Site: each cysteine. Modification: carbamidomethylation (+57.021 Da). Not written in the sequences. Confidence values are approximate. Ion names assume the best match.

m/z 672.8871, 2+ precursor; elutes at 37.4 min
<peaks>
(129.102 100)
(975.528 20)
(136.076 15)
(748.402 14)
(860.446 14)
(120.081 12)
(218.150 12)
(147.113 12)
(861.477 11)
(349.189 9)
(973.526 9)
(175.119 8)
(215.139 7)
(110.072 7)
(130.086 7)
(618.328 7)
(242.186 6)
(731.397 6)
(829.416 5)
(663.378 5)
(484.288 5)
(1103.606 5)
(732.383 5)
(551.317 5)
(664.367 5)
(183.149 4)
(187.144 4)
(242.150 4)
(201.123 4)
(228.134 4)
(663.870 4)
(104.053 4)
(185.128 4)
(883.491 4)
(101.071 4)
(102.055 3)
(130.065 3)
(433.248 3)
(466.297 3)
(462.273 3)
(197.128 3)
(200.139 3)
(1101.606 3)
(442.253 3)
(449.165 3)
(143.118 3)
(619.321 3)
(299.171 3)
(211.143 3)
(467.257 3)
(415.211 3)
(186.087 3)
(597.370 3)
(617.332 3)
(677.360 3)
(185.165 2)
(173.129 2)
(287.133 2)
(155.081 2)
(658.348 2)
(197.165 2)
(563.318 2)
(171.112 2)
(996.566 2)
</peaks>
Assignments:
147.113  y1 +K
218.150  y2 +A
349.189  y3 +M
462.273  y4 +L
563.318  y5 +T
677.360  y6 +N
748.402  y7 +A
861.477  y8 +I
975.528  y9 +N
1103.606  y10 +K
242.150  b3 +AGL
484.288  b5 +KN
597.370  b6 +I
883.491  b9 +ANT
442.253  b9++
996.566  b10 +L
129.102  y1-H2O
130.086  y1-NH3
200.139  y2-H2O
201.123  y2-NH3
467.257  b5-NH3
433.248  b9-H2O++
101.071  a2
663.870  p-H2O++
664.367  p-NH3++
287.133  int. ANT
299.171  int. NIA
104.053  imm. M
Peptide: AGLKNIANTLMAK
ID confidence: 0.99
Modifications: none; Monoisotopic mass: 1343.7595 Da; Precursor mass error: +0.1 ppm; Share of listed intensity explained: 59%; From protein: Pre-mRNA-processing factor 6 (PRPF6, O94906); Protein positions: 790-802; Protein's organism: Homo sapiens; Observed mass: 1343.760 Da; Residues whose order the peaks leave open: A1-L3

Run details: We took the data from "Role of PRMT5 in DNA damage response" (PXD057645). Source species: Homo sapiens. The proteins underwent trypsin digestion. Acquisition: HCD on Orbitrap Exploris 240.